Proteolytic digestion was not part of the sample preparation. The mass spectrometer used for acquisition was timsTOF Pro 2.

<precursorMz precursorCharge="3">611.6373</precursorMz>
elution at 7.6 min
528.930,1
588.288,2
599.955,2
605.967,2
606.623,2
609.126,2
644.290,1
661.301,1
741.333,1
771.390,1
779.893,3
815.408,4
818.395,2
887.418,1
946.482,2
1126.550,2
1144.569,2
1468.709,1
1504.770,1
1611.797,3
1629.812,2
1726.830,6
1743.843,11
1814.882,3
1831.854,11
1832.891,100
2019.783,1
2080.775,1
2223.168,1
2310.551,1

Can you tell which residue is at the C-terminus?
Alanine (A)

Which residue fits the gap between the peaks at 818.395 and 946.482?
Here the gap is 128.087, a match for lysine (K) with its residue mass of 128.095.

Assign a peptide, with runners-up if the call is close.
  ATRGEEKDKETKNAANA (0.99)

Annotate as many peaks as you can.
1832.891 prec, 1743.843 b16, 1726.830 b16-NH3, 815.408 b15²⁺, 1611.797 b15-H2O, 779.893 b14²⁺, 818.395 y8, 1126.550 b10-H2O, 605.967 prec-NH3³⁺, 1144.569 b10, 1629.812 b15, 946.482 y9, 887.418 b8, 771.390 b14-NH3²⁺, 644.290 b6

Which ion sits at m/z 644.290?
What appears at m/z 644.290 is b6, namely the first 6 residues (ATRGEE), charge 1+.